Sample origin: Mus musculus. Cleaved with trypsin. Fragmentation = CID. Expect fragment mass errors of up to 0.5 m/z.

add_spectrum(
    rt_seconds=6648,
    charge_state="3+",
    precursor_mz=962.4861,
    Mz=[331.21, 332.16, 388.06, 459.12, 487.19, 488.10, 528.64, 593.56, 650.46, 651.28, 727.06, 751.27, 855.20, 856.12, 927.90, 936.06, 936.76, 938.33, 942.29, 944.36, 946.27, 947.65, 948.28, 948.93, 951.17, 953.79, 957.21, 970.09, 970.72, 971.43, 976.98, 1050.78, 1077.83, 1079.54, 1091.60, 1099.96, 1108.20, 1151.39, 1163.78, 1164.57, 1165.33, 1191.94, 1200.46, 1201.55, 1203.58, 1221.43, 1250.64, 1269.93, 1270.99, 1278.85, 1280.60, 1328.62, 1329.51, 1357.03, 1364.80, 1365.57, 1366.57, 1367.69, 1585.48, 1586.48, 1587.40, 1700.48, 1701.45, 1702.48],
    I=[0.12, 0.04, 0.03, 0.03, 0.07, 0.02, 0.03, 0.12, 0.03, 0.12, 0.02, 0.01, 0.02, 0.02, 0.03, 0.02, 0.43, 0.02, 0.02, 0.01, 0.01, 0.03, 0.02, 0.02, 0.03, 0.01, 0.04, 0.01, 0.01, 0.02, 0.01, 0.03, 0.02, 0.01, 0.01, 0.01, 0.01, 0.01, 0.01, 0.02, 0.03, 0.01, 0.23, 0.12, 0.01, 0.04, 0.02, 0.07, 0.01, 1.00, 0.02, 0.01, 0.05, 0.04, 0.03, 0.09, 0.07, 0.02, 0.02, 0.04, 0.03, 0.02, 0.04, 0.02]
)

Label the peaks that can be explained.
593.56 -> y10++, 651.28 -> y11++ +D, 1200.46 -> y20++, 388.06 -> b2 +(+229.16)-TG, 487.19 -> b3 +V, 1050.78 -> b16++, 1164.57 -> b18++ +NI, 459.12 -> a3, 331.21 -> y3 or b1, 488.10 -> b3 13C

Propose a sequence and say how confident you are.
{"(+229.16)-TGVPFSQMVFFDDENRNIIDVGR": "confident"}

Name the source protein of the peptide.
Magnesium-dependent phosphatase 1 (Mdp1, Q9D967), residues 111 to 133.

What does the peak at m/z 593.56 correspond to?
The signal at m/z 593.56 corresponds to y10++, namely the last 10 residues (ENRNIIDVGR), charge 2+.

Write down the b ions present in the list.
b2, b3, b16 and b18.